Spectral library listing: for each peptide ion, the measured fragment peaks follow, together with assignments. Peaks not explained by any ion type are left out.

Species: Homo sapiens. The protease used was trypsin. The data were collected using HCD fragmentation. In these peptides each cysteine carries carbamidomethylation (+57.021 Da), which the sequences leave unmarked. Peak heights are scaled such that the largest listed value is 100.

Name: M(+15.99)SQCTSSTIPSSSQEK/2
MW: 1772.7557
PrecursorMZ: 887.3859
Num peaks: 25
235.074 4 b2+
345.121 2 b3-H2O+
363.133 13 b3+
404.216 2 y3+
491.248 3 y4+
523.164 4 b4+
578.276 4 y5+
606.204 1 b5-H2O+
616.257 3 internal-PSSSQE
665.313 4 y6+
693.229 2 b6-H2O+
711.252 2 b6+
744.351 3 y7-H2O+
761.345 3 y14-H2O++
762.362 100 y7+
875.444 7 y8+
881.320 4 b8-H2O+
976.503 4 y9+
994.395 3 b9-H2O+
1012.417 2 b9+
1063.534 12 y10+
1133.540 1 y11-NH3+
1150.558 15 y11+
1251.614 11 y12+
1411.644 11 y13+
Certainty: very high, 99%

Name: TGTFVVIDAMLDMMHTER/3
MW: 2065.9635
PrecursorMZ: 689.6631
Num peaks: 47
120.081 9 imm(F)
159.077 14 b2+
175.119 6 y1+
221.129 9 internal-TF-CO
231.114 3 internal-TF-H2O
242.114 14 b3-H2O+
247.144 7 internal-FV
249.123 11 internal-TF
260.124 24 b3+
328.188 2 internal-VID
330.183 3 internal-TFV-H2O
346.214 6 internal-FVV
348.193 7 internal-TFV
379.198 6 a4+
389.182 23 b4-H2O+
405.211 13 y3+
407.193 12 b4+
478.267 8 a5+
488.252 15 b5-H2O+
506.263 16 b5+
516.735 3 y8++
542.265 12 y4+
582.257 5 y9++
587.320 7 b6-H2O+
605.335 3 b6+
617.776 13 y10++
673.310 8 y5+
675.286 22 y11++
675.787 29 y11++ isotope
683.658 23 precursor-H2O+++
683.994 54 precursor-NH3+++
731.828 42 y12++
732.329 59 y12++ isotope
772.857 6 y13-NH3++
781.363 68 y13++
781.864 100 y13++ isotope
804.349 9 y6+
830.896 39 y14++
831.398 65 y14++ isotope
904.433 24 y15++
904.932 39 y15++ isotope
919.378 20 y7+
954.952 3 y16++
1032.459 15 y8+
1163.503 8 y9+
1234.535 3 y10+
1349.569 9 y11+
Certainty: very high, 99%